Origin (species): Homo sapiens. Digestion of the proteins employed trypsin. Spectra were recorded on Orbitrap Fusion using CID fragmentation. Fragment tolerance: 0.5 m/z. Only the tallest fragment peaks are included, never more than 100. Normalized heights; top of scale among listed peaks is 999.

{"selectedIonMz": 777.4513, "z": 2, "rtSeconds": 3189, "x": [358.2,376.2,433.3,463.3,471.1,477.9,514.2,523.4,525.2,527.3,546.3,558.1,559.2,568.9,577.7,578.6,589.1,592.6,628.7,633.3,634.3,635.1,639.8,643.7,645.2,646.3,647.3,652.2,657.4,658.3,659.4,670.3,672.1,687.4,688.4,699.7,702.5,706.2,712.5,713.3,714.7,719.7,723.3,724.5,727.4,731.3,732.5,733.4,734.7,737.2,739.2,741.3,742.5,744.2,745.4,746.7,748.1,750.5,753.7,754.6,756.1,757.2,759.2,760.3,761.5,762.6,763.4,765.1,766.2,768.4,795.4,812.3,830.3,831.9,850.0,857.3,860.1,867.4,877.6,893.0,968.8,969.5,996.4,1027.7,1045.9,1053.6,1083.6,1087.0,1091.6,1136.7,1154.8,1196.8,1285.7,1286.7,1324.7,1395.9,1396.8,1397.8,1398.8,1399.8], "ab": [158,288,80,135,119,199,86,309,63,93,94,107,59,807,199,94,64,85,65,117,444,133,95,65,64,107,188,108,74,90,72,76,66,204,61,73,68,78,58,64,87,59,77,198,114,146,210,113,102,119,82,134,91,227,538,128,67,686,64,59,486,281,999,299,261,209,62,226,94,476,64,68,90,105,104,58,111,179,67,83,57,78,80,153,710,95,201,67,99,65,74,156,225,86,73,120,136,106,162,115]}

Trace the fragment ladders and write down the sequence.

Converting the precursor at m/z 777.4513 (2+) to neutral mass gives 1552.888 Da.

y ions read from the C-terminal end; the starting point is water plus a proton (19.018):
y1 376.2: +357.2 = K(+229.16)
y2 463.3: +87.1 = S
y ion 633.3: +170.0 = a gap that could be A + V, or G + L/I
y ion 867.4: +234.1 = a gap that could be A + Y, or F + S, or H + P, or M(+15.99) + S
y ion 996.4: +129.0 = E
y ion 1083.6: +87.2 = S
y ion 1196.8: +113.2 = L/I
Taking the last y ion from MH+ leaves 357.1 = Q with the terminal +229.16

b ions, from the N-terminus, starting at a proton (1.007):
b1 358.2: +357.2 = Q with the terminal +229.16
b2 471.1: +112.9 = L/I
b3 558.1: +87.0 = S
b4 687.4: +129.3 = E
b ion 1091.6: +404.2 = an open gap
Last b -> MH+ - H2O (whole peptide): 444.3 = a gap that could be K(+229.16) + S

So far the sequence reads [TMT6plex]-QLSE(234.1 Da)(170.0 Da)SK[TMT6plex], with masses in place of the unread parts. Mass does not tell L from I, so L stands for either.

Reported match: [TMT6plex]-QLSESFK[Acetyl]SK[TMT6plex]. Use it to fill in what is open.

SF weighs 234.100, for the gap of 234.1.
K[Acetyl] weighs 170.106, for the gap of 170.0.
The peptide's calculated mass is 1552.887 Da.

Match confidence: confident
Peak labels:
prec-H2O(2+): 768.4
y1: 376.2
b4: 687.4
y7: 1083.6
y5: 867.4
b1: 358.2
y8: 1196.8
y2: 463.3
b2: 471.1
y3: 633.3
b3: 558.1
b7: 1091.6
y6: 996.4
b4-NH3: 670.3
b4+i: 688.4